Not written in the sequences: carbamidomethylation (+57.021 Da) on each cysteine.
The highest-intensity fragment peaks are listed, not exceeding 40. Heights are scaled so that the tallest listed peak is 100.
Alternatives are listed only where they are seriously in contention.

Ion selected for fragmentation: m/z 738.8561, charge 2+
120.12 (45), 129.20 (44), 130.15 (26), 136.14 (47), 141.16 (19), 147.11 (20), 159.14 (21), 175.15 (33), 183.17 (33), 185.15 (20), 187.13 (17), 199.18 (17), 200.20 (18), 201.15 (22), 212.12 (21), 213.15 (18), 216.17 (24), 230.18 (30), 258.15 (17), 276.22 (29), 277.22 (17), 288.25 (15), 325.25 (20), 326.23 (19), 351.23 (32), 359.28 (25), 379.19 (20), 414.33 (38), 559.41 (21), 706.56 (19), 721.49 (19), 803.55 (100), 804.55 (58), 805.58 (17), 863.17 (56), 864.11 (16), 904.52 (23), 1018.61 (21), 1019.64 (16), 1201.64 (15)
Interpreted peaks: imm F (120.12), y1 (175.15), b2-H2O (212.12), b2 (230.18), y2 (288.25), y3 (359.28), y5 (559.41), y6 (706.56), y7 (803.55), y7 M+1 (804.55), y8 (904.52), y9 (1018.61), y9 M+1 (1019.64)
Leading candidate: DNNDNTPFSLAIR
Match probability: 99%
Molecular formula: C62H97N19O23
Theoretical neutral mass: 1475.7005 Da
Protein's organism: Exaiptasia diaphana
Stretches of unproven order: D1-N2, N3-D4, S9-L10

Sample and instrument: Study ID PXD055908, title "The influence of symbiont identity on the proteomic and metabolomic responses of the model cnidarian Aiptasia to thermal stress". Derived from Exaiptasia diaphana. Sample conditions: material: host tissue fraction (symbionts removed). The proteins were cleaved with trypsin. The spectra come from Orbitrap Fusion Lumos, and fragmentation was by HCD. Fragment m/z values are accurate only to about 0.5.